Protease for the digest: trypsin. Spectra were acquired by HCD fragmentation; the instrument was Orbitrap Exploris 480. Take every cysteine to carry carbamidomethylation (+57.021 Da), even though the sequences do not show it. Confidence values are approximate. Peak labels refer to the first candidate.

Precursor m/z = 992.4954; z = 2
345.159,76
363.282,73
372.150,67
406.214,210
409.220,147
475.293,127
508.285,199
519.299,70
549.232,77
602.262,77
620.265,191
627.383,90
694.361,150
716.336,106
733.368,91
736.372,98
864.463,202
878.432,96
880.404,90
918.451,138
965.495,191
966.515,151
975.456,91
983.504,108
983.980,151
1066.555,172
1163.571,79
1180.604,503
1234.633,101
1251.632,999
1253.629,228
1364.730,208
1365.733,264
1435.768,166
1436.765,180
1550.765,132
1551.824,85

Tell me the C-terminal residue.
Residue: arginine (R).

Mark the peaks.
409.220 = y3; 508.285 = y4; 694.361 = y6; 864.463 = y8; 965.495 = y9; 1066.555 = y10; 1180.604 = y11; 1251.632 = y12; 1364.730 = y13; 1435.768 = y14; 1550.765 = y15; 549.232 = b5; 620.265 = b6; 1163.571 = y11-NH3; 345.159 = b3-H2O; 602.262 = b6-H2O; 716.336 = b7-NH3; 983.504 = parent-H2O++; 983.980 = parent-NH3++; 372.150 = NADA internal; 1365.733 = y13 M+1; 1436.765 = y14 M+1

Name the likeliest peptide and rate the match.
FTNADAIANTTGIADVSFR
Conf.: 99%

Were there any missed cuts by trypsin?
None present.

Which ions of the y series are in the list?
y3, y4, y6, y8, y9, y10, y11, y12, y13, y14 and y15.

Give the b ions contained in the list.
b5 and b6.